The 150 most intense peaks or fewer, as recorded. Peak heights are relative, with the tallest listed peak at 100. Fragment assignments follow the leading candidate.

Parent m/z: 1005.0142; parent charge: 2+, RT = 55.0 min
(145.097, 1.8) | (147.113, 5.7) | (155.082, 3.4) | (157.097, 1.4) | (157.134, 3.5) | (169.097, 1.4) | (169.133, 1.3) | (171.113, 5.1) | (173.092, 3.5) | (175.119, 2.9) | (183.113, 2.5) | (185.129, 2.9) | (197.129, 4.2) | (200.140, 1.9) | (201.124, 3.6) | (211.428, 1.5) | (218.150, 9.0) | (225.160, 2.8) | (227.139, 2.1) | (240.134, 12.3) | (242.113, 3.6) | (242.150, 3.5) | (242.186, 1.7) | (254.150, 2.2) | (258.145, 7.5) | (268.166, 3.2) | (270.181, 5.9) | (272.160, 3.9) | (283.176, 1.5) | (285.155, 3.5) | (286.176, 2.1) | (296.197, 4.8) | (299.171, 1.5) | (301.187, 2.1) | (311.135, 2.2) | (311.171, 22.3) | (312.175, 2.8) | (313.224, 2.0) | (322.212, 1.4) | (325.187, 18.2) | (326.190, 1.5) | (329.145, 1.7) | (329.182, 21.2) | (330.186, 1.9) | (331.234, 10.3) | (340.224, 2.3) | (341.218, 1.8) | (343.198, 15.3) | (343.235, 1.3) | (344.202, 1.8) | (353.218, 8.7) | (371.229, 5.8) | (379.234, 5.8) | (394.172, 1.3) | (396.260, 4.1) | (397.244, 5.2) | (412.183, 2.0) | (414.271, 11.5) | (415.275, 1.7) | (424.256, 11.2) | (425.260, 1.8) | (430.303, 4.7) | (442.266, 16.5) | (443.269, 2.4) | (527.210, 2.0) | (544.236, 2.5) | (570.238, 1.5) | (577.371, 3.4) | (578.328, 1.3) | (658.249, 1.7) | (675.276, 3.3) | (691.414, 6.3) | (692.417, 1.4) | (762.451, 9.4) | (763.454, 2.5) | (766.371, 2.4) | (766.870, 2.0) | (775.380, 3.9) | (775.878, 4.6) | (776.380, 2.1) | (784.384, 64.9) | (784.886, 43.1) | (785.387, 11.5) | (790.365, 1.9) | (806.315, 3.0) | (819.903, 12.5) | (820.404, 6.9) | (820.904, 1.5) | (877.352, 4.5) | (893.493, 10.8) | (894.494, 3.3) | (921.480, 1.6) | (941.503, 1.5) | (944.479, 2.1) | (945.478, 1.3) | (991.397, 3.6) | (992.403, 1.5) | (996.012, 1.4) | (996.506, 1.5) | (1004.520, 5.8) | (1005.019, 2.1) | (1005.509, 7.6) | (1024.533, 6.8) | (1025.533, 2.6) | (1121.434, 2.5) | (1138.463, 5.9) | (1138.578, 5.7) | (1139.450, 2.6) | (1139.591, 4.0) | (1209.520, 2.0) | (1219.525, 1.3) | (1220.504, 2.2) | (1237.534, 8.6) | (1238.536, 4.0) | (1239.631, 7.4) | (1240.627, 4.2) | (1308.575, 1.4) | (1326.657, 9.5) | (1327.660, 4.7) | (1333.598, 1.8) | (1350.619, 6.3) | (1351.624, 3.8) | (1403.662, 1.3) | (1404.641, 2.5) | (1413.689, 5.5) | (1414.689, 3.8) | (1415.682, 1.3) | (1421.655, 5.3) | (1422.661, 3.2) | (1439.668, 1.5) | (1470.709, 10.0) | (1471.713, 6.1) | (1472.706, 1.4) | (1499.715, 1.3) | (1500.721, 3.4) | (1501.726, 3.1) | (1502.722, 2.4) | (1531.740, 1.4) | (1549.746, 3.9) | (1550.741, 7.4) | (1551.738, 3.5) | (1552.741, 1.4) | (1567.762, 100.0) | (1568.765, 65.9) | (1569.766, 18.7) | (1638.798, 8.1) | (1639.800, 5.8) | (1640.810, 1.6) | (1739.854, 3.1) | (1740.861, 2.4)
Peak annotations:
147.113,y1
218.150,y2
331.234,y3
430.303,y4
577.371,y5
691.414,y6
762.451,y7
893.493,y8
1024.533,y9
1138.578,y10
1239.631,y11
1326.657,y12
1413.689,y13
1470.709,y14
1567.762,y15
784.384,y15++
1638.798,y16
819.903,y16++
1739.854,y17
171.113,b2
270.181,b3
371.229,b4
442.266,b5
200.140,y2-H2O
201.124,y2-NH3
313.224,y3-H2O
1549.746,y15-H2O
1550.741,y15-NH3
775.380,y15-H2O++
775.878,y15-NH3++
353.218,b4-H2O
424.256,b5-H2O
578.328,b7-H2O
242.186,a3
343.235,a4
414.271,a5
996.012,prec-H2O++
1005.019,prec++
145.097,int TA-CO
155.082,int PG
157.097,int GV
157.134,int LA-CO
169.097,int AP
173.092,int TA
185.129,int LA
240.134,int GVT-H2O
242.113,int PGS
254.150,int VTA-H2O
258.145,int GVT
272.160,int VTA
329.145,int PGSS
329.182,int GVTA
544.236,int PGSSTN
330.186,int GVTA iso1
415.275,a5 iso1
425.260,b5-H2O iso1
443.269,b5 iso1
692.417,y6 iso1
763.454,y7 iso1
776.380,y15-NH3++ iso1
784.886,y15++ iso1
785.387,y15++ iso2
820.404,y16++ iso1
820.904,y16++ iso2
894.494,y8 iso1
996.506,prec-H2O++ iso1
1025.533,y9 iso1
1139.591,y10 iso1
1240.627,y11 iso1
1327.660,y12 iso1
1414.689,y13 iso1
1415.682,y13 iso2
1471.713,y14 iso1
1472.706,y14 iso2
1551.738,y15-NH3 iso1
1552.741,y15-NH3 iso2
1568.765,y15 iso1
1569.766,y15 iso2
1639.800,y16 iso1
1640.810,y16 iso2
1740.861,y17 iso1
First choice: IGVTAPGSSTNMMANFVLAK 0.99
Molecular formula: C87H145N23O27S2
Explained intensity: 74%
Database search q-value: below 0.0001
From protein: ABC-type transporter, periplasmic component (H16_A2383, Q0K943)
Taxon: Cupriavidus necator
Neutral mass: 2008.014 Da
Order not fixed by the main ion series: I1-G2

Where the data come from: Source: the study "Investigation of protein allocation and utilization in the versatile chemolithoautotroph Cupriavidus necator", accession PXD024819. Organism of origin: Cupriavidus necator H16. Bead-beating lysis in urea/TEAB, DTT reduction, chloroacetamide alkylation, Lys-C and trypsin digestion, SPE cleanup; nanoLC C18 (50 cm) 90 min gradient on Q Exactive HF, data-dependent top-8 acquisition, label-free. Conditions of this sample: strain: H16 (DSM 428); genome: GCA_000009285.2; material: whole cells; setting: chemostat steady state; medium: minimal medium, ammonium limitation (fructose carbon source); dilution rate: 0.25 per hour. Digestion protease: trypsin. The instrument in this experiment was Q Exactive HF; ions were fragmented by HCD.